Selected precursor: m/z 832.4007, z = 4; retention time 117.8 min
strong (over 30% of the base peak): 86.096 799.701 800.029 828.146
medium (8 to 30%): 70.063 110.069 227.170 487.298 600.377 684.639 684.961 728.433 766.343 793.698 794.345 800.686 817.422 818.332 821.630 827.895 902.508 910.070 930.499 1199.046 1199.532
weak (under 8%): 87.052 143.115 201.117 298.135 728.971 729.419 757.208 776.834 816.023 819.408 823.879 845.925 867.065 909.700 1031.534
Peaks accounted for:
- 487.298: y_4+
- 600.377: y_5+ +I
- 729.419: y_6+ +E
- 1031.534: y_9+ +TSN
- 845.925: y_14++
- 817.422: b_7+
- 930.499: b_8+ +L
- 684.639: b_17+++
- 1199.046: b_20++ +MIT
- 799.701: b_20+++
- 902.508: a_8+
- 827.895: precursor-H2O++++
- 828.146: precursor-NH3++++
- 70.063: imm P
- 86.096: imm L/I
- 110.069: imm H
- 800.029: b_20+++ isotope
Rank 1: IRDFLDGLPEALEEYHDMITSNEILQAR and a calcium ion in place of two protons (+37.947 Da), position not fixed by the fragments (confidence 40%); else anything else (confidence 60%)
Observed mass: 3325.574 Da

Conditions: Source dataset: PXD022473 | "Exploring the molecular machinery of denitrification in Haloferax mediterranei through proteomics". This one is from Haloferax mediterranei ATCC 33500. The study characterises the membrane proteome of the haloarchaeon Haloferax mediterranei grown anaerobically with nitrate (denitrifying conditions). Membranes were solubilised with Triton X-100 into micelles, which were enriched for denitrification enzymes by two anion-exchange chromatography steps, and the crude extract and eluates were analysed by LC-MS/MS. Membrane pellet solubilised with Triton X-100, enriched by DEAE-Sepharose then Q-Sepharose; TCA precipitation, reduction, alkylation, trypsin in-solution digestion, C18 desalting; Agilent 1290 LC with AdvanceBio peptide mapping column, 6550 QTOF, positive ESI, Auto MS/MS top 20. Recorded for this sample: strain: R-4 (ATCC 33500); material: membrane fraction (detergent micelles); genotype: wild type; treatment: anaerobic with 50 mM nitrate (denitrifying); time: 6 days anaerobic incubation; medium: 20% salt water with 0.5% yeast extract; extract: Triton X-100 solubilised membrane proteins; method: reversed-phase peptide LC, positive ESI QTOF, Auto MS/MS. Proteins were cut into peptides with trypsin. Fragmented using CID.